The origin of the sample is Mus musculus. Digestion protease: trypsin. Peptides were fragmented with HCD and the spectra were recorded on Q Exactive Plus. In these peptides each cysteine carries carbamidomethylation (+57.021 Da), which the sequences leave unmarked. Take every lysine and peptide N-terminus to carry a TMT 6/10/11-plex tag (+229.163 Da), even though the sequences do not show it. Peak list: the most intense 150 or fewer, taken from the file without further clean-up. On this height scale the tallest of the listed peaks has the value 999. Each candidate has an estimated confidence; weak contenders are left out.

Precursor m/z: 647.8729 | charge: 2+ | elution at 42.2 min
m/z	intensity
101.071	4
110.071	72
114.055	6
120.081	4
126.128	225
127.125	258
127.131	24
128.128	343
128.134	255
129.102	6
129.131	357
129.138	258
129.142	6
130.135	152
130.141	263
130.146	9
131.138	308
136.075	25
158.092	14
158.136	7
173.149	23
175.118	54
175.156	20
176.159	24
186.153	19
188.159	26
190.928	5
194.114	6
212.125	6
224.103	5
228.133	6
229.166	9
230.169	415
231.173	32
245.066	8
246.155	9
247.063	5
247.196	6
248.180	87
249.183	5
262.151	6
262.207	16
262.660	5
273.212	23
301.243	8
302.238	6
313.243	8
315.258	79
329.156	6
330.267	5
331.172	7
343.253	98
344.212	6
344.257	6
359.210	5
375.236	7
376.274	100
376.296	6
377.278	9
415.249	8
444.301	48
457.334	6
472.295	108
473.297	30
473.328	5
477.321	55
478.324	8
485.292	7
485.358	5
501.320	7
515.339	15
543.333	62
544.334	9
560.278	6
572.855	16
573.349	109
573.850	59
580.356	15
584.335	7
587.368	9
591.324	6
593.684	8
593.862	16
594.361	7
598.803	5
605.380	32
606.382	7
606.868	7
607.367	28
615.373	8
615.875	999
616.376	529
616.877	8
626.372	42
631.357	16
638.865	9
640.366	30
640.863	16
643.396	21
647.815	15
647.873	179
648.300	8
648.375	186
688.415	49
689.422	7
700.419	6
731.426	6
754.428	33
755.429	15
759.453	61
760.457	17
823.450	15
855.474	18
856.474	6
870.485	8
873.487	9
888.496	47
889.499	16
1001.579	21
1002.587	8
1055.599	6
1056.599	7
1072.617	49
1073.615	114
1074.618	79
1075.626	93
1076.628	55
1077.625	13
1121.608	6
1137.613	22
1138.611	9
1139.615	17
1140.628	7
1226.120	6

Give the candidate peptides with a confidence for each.
1. LEAM[Oxidation]QTK, 98%

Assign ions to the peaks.
prec-CH4SO^2 615.875; prec-CH4SO^2 iso1 616.376; tag ion 230.169; reporter ion 129.131; reporter ion 128.128; reporter ion 131.138; reporter ion 130.141; reporter ion 129.138; reporter ion 127.125; reporter ion 128.134; reporter ion 126.128; prec^2 iso1 648.375; prec^2 647.873; reporter ion 130.135; b2 472.295; y1 376.274; b1 343.253; a1 315.258; b3 543.333; y5-CH4SO 759.453; y2 477.321; y4-CH4SO 688.415; a2 444.301; y6-CH4SO 888.496; b4-CH4SO 626.372; b5-CH4SO 754.428; tag ion iso1 231.173; y3 605.380; b2 iso1 473.297; reporter ion 127.131; b6-CH4SO 855.474; y5-CH4SO iso1 760.457; y6-CH4SO iso1 889.499; y5 823.450; a3 515.339; b5-CH4SO iso1 755.429; reporter ion 130.146; b3 iso1 544.334; y1 iso1 377.278; prec-H2O^2 638.865; y3-H2O 587.368; y2 iso1 478.324; prec-CH4SO^2 iso2 616.877; y4-CH4SO iso1 689.422; y3 iso1 606.382; reporter ion 129.142; b1 iso1 344.257; b6-CH4SO iso1 856.474; imm(Q) 101.071

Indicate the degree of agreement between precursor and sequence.
The expected m/z is 647.8757, making the error -4.3 ppm.

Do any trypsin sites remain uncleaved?
The peptide contains none.